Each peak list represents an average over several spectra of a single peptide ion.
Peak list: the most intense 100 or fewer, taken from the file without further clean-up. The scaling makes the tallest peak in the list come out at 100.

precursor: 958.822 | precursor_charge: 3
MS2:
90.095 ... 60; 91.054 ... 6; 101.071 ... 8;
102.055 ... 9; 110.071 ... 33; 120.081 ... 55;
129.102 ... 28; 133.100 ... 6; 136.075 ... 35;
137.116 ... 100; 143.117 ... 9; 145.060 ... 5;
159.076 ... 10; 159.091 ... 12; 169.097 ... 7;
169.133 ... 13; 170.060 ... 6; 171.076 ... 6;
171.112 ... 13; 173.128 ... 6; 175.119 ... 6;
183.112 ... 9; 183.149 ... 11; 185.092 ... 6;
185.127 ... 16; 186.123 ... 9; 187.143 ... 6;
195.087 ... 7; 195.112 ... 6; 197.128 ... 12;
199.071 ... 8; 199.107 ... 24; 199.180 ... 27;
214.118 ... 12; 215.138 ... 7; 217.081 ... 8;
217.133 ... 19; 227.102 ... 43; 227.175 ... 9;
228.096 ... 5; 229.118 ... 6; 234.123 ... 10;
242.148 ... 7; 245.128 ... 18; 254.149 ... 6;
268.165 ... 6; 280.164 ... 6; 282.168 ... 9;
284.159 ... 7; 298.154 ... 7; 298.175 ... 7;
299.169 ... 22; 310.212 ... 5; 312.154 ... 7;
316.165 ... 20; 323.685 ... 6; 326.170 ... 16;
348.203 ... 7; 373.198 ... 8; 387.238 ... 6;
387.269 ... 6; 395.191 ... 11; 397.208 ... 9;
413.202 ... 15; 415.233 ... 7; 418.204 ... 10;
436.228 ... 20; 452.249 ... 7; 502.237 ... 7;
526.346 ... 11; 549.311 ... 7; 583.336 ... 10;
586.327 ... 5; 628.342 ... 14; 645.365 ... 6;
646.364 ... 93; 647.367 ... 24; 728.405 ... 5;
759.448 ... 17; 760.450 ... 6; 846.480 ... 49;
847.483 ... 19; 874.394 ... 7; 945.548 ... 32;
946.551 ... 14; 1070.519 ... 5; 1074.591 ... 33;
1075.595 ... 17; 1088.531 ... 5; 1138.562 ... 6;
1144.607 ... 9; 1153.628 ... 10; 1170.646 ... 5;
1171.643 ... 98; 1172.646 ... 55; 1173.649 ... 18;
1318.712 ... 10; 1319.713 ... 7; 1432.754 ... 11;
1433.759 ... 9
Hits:
- LIK[Deamidated]YSDN[Deamidated]GSTLSAVN[Deamidated]FPEVSLPLHGGR	55%
- PEIIAAIAEAREHGDLKENAEYHAAR	15%
Interpreted peaks (best match):
646.36	y12-NH3 2+
120.08	Imm-F
136.08	Imm-Y
110.07	Imm-H
199.18	a2
1144.61	y11-NH3
102.06	Imm-E
227.18	b2
175.12	y1

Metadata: Sample organism: Escherichia coli. Fragmentation technique: HCD.